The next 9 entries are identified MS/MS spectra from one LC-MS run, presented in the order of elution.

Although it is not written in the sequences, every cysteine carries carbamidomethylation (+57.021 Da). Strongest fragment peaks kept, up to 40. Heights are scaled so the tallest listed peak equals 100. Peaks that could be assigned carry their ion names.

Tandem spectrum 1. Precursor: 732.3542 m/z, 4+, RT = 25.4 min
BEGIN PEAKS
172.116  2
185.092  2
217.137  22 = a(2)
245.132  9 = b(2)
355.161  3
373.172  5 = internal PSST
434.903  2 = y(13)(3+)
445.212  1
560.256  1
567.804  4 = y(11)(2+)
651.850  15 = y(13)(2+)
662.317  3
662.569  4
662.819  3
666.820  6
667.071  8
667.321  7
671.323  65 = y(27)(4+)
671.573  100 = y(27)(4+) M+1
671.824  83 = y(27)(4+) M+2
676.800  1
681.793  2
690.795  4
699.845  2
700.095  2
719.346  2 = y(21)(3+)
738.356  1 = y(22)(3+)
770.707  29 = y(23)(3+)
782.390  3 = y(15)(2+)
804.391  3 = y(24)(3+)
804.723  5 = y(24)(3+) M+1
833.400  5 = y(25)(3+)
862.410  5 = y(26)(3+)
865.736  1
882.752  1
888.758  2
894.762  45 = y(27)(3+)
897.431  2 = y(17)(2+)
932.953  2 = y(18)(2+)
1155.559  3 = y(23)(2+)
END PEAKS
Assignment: MLPSSTPGPGHATETCPAPPGPERSPAAR, probable, 90%

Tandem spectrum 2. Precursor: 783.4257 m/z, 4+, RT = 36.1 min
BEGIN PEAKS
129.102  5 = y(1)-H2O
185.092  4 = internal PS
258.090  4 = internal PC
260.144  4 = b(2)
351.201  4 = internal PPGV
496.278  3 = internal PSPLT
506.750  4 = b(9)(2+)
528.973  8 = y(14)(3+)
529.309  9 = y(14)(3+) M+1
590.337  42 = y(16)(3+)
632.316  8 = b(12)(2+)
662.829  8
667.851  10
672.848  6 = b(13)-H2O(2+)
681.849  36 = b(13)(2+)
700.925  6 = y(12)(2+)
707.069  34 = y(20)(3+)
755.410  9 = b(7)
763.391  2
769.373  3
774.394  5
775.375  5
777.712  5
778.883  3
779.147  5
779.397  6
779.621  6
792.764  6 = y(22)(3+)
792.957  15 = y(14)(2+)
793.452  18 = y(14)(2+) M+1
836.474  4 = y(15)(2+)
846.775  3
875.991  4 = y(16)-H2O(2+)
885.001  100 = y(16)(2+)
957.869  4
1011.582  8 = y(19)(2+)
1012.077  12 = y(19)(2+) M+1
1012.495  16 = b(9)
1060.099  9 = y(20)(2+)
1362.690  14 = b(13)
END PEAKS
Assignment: MKPSPLTPCPPGVPSPSPPPHKLELQTLK, probable, 90%

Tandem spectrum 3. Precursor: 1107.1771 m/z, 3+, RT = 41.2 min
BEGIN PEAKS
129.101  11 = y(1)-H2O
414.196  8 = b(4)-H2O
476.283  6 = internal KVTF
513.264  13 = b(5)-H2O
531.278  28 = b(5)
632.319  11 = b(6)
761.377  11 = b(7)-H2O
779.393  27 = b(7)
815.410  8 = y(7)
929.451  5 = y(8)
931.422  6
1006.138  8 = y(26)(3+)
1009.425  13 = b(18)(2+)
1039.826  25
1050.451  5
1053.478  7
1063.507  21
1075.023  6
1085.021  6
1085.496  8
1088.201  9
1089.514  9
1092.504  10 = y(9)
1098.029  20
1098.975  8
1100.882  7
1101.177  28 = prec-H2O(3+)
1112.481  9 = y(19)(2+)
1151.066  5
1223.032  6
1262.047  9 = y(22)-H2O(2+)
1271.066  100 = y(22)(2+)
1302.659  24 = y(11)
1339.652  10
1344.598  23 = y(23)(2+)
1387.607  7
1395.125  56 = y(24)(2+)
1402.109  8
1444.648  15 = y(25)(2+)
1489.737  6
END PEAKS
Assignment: SDTKVTFPGYFTDSCSSHPLYNPAELEEK, probable, 90%

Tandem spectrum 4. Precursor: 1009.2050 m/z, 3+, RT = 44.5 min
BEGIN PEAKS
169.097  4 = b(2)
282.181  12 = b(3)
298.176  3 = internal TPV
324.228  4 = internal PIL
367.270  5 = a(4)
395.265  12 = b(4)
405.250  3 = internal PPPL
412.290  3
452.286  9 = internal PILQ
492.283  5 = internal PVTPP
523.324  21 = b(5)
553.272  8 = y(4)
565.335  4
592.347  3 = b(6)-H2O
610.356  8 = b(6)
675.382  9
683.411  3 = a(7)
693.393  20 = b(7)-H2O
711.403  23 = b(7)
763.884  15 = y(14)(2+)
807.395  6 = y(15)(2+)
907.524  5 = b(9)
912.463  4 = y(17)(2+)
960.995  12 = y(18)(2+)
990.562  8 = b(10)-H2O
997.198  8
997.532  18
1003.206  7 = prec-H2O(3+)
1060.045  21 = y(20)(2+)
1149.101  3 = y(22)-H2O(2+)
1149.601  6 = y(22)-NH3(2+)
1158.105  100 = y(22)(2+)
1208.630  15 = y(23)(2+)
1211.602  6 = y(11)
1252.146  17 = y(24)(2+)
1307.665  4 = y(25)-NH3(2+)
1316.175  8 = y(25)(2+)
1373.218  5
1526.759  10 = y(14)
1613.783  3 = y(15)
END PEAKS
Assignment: APILQSTPVTPPPLSPAFGGTSKIDQYSR, probable, 90%

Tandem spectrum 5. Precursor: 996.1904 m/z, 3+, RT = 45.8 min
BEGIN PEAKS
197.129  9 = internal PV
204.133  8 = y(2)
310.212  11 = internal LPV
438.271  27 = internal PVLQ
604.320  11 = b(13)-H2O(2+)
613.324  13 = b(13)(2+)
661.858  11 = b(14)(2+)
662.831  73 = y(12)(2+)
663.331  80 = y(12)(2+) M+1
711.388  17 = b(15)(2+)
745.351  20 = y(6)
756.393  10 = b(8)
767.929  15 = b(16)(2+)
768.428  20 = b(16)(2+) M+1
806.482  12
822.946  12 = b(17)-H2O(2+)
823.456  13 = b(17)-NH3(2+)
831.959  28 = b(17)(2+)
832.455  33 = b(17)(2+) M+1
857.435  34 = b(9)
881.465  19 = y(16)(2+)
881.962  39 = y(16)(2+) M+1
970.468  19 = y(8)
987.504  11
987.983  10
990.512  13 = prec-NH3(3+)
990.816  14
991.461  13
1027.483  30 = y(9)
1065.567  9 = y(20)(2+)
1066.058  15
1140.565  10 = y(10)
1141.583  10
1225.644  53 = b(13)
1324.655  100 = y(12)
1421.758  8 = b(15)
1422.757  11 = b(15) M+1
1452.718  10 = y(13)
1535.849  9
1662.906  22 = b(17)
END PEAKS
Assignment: KAEGADLATPGTLPVLQPSLGPQPWEEGK, probable, 90%

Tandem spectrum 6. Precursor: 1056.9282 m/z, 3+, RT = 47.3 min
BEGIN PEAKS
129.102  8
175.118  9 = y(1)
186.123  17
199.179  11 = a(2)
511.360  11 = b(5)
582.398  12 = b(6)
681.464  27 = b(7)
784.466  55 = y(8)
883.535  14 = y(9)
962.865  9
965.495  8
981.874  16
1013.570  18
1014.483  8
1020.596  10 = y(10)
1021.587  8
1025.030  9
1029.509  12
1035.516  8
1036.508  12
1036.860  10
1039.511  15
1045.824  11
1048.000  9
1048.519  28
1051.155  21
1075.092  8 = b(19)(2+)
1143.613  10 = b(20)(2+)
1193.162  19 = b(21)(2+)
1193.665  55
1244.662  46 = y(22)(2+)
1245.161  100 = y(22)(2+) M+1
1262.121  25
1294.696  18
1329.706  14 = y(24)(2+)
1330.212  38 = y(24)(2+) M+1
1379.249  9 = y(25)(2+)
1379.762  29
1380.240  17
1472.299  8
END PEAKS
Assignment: LIGKVAVPCPRPEQLLDVYHVPGSLLAAR, probable, 90%

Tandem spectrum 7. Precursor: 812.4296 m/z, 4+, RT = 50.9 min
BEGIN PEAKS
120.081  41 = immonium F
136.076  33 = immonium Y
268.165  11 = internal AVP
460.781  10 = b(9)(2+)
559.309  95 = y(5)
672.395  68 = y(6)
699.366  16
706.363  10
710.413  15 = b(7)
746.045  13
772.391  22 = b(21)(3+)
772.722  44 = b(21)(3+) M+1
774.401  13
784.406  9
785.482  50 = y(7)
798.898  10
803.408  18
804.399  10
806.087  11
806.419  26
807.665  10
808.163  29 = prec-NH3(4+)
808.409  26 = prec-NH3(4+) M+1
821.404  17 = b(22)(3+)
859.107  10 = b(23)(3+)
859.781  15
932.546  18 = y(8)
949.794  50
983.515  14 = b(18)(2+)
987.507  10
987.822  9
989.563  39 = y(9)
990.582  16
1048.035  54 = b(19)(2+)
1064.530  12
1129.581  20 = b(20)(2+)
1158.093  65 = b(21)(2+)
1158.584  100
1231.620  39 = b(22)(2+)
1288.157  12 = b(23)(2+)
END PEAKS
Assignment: PNVKTAVPLSLESYHISEEYGFLLPDSLK, probable, 90%

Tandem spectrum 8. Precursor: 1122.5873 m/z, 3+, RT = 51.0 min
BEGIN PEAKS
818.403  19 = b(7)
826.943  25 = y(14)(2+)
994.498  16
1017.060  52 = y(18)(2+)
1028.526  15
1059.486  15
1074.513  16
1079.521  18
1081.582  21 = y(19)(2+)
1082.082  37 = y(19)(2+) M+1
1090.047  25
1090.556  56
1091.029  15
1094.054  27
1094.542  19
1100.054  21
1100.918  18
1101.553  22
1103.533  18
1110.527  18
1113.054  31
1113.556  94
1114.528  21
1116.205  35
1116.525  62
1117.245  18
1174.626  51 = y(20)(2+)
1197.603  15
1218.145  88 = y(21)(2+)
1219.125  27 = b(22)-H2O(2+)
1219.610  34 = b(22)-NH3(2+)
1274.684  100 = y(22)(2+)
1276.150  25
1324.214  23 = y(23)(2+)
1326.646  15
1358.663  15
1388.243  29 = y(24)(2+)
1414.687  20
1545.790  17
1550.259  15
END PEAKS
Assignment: LYNAEQVLSWEPVALSNSTRPVVYQVQFK, probable, 90%

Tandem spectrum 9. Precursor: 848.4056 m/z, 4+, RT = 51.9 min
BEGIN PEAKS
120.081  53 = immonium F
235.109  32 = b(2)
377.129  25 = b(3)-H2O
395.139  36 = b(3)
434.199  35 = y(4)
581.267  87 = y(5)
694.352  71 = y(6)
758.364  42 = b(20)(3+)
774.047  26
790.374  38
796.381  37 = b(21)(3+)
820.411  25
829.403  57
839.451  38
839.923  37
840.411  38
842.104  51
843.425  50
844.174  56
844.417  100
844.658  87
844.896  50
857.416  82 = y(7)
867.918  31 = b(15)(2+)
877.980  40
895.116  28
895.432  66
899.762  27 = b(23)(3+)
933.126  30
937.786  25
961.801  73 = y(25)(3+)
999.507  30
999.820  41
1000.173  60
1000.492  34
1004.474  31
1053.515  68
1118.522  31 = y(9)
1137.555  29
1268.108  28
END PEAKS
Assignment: FSCLSLPSSLDYRHAPPCLANFYIFSGDR, probable, 90%

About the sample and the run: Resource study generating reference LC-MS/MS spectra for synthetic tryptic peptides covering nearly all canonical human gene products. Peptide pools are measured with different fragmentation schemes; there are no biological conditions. Experimental condition: run type: standard. Fragmentation method: HCD. Source: synthetic peptides.